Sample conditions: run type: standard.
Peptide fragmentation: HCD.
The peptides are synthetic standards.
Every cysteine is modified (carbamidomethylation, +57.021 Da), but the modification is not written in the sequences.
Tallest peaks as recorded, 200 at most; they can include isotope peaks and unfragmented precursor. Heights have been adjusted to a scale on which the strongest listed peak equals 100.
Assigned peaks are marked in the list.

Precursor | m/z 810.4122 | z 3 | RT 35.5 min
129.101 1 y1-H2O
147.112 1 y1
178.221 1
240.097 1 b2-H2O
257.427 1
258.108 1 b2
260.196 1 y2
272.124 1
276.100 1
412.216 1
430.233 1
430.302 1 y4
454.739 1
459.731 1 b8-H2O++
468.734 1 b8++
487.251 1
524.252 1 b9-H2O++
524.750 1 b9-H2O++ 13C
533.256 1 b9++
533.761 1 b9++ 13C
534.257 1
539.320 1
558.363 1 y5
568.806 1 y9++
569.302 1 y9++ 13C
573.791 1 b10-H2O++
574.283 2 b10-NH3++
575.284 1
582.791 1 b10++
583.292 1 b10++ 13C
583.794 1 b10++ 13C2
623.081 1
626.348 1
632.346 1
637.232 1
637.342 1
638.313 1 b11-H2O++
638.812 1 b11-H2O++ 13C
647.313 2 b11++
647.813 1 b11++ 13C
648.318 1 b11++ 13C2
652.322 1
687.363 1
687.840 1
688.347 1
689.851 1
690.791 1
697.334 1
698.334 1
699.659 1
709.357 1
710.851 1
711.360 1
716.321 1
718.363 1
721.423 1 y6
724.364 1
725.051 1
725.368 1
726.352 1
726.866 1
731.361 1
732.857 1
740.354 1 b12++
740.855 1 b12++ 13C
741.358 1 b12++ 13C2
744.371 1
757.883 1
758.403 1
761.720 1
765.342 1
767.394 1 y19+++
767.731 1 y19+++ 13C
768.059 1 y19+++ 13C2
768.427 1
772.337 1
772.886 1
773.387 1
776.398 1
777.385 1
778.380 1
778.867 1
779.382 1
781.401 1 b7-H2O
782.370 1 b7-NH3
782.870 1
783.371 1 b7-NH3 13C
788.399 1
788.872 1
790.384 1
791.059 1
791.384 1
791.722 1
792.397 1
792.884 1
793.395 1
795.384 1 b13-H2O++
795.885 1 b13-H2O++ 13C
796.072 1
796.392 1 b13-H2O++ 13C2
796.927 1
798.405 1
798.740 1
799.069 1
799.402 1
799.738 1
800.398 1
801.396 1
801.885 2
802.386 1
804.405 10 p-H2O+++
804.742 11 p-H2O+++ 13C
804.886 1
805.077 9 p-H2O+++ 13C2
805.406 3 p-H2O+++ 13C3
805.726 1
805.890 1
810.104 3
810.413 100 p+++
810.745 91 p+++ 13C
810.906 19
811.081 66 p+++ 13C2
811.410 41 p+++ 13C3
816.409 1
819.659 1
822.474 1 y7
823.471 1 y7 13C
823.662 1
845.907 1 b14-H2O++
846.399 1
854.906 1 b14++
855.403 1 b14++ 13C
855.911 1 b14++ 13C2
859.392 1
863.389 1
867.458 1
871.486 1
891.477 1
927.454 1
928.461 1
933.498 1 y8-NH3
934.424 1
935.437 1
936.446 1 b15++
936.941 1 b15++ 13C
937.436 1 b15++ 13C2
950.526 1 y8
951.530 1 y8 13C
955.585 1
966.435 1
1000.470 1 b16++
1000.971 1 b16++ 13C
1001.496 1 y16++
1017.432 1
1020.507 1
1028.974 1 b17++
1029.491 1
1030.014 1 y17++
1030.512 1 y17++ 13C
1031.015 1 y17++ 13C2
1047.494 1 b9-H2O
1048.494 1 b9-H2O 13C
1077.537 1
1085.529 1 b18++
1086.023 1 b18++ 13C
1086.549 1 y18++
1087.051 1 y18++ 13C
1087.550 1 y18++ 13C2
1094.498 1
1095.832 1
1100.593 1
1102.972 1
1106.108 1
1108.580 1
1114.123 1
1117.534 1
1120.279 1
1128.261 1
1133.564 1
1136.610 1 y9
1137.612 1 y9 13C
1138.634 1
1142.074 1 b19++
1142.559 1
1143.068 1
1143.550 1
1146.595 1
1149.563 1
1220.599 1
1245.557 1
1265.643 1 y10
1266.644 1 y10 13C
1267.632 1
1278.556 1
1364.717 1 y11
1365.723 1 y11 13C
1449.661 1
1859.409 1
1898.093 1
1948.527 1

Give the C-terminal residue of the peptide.
Lysine [K].

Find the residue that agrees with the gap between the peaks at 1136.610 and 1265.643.
The distance between the peaks is 129.033, which fits the residue mass of glutamate (E), 129.043.

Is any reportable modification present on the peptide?
Negative.

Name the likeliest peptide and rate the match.
EQLGSRQHEVEWQTYQGILK
ID confidence: high